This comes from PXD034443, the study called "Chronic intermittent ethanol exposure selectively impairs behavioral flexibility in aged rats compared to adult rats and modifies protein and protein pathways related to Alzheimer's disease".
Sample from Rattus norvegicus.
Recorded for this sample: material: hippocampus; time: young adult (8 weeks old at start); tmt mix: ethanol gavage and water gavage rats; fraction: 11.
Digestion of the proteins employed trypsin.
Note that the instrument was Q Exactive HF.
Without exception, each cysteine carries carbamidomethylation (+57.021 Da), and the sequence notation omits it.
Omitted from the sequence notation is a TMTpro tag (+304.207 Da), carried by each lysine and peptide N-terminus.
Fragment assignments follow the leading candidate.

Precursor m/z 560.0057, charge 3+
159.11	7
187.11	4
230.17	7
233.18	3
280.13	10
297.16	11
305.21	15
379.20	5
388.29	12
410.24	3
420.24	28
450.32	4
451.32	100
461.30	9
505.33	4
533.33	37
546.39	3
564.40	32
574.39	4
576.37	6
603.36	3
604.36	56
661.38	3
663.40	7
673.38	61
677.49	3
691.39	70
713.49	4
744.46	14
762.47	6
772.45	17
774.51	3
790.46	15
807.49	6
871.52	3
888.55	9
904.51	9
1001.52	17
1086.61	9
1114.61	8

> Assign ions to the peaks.
y1+ +K at 451.32, y2+ +L at 564.40, y3+ +L at 677.49, y4+ +N(-nh3) at 774.51, y5+ +N at 888.55, b1+ +D at 420.24, b2+ +L at 533.33, b3+ +A at 604.36, b4+ +S at 691.39, b5+ +V at 790.46, b6+ +N at 904.51, b7+ +N(-nh3) at 1001.52, b8+ +L at 1114.61, y2-H2O+ at 546.39, y5-NH3+ at 871.52, b4-H2O+ at 673.38, b5-H2O+ at 772.45, a2+ at 505.33, a3+ at 576.37, a4+ at 663.40, a5+ at 762.47, a8+ at 1086.61, int(SV-CO) at 159.11, int(SV) at 187.11, cleaved tag at 305.21

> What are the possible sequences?
DLASVNN(-nh3)LLK
Posterior probability: 0.85

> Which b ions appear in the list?
b1, b2, b3, b4, b5, b6, b7 and b8.

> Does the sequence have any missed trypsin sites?
None present.

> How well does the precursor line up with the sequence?
Error -0.3 ppm vs. calculated m/z 560.0059.